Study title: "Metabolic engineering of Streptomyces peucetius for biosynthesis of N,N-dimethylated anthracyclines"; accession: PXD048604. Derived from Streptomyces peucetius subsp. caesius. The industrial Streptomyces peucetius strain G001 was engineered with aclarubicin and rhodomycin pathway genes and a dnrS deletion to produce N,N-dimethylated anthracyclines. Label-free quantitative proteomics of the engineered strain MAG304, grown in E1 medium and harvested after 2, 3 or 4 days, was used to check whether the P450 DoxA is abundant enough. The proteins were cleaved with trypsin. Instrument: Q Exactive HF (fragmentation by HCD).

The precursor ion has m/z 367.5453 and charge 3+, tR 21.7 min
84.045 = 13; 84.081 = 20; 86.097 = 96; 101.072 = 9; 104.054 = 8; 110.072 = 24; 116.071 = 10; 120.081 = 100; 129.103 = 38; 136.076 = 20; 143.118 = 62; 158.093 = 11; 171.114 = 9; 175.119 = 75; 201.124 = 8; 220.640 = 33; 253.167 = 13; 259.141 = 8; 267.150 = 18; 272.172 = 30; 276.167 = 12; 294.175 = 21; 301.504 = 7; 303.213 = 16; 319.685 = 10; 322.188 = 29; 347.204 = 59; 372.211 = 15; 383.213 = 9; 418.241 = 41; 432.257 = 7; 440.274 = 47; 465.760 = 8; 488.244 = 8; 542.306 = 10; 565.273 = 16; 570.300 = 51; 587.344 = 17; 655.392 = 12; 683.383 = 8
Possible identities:
* (cam)-LRENLAATR - moderate
* LRE(cam)NLAATR - very low
From protein: Aldo/keto reductase (OGH68_10775, A0ABY6I4U2)
Species: Streptomyces peucetius
Observed mass: 1099.614 Da
Peaks accounted for (top candidate): 84.05 = immonium E-H2O | 86.10 = immonium L/I | 143.12 = a1 | 158.09 = y1-NH3 | 171.11 = b1 | 175.12 = y1 | 259.14 = y2-NH3 | 276.17 = y2 | 347.20 = y3 | 418.24 = y4 | 465.76 = y8 2+ | 542.31 = a4 | 570.30 = b4 | 655.39 = a5 | 683.38 = b5